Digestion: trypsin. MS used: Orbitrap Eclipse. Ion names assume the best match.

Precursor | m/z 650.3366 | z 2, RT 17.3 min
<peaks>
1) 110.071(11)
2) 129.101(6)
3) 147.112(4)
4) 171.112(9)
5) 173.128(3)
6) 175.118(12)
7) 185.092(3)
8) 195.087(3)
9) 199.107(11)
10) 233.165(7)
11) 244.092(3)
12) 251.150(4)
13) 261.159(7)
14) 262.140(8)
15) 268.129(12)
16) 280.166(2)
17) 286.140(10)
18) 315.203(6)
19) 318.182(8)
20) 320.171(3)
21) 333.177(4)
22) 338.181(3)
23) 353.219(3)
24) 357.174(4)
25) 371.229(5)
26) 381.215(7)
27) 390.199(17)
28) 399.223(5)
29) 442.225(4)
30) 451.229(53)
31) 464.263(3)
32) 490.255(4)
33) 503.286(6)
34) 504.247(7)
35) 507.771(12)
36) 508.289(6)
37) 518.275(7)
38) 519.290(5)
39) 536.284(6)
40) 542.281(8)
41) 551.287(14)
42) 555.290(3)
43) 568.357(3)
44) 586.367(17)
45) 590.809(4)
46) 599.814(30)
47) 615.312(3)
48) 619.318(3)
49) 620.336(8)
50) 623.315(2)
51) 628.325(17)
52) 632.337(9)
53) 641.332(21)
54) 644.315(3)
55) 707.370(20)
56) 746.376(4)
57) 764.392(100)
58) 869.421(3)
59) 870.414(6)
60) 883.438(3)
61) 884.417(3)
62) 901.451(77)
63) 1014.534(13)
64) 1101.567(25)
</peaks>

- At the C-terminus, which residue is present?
  Arginine, i.e. R.

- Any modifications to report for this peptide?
  Negative.

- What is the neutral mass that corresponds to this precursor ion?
  1298.659 Da, found by subtracting 1.00728 from the m/z and multiplying the difference by 2.

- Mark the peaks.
  175.118 = y1 +R; 519.290 = y5; 620.336 = y6 +T; 707.370 = y7 +S; 764.392 = y8 +G; 901.451 = y9 +H; 451.229 = y9²⁺; 1014.534 = y10 +L; 507.771 = y10²⁺; 1101.567 = y11 +S; 551.287 = y11²⁺; 599.814 = y12²⁺ +P; 199.107 = b2 +TP; 286.140 = b3 +S; 399.223 = b4 +L; 536.284 = b5 +H; 746.376 = y8-H2O; 883.438 = y9-H2O; 884.417 = y9-NH3; 442.225 = y9-H2O²⁺; 542.281 = y11-H2O²⁺; 590.809 = y12-H2O²⁺; 268.129 = b3-H2O; 381.215 = b4-H2O; 518.275 = b5-H2O; 171.112 = a2; 371.229 = a4; 508.289 = a5; 641.332 = prec-H2O²⁺; 185.092 = internal PS; 195.087 = internal HG; 251.150 = internal LH; 320.171 = internal SLH-H2O; 338.181 = internal SLH; 110.071 = immonium H

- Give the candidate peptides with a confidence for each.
  TPSLHGSTGSSIR (confidence 99%)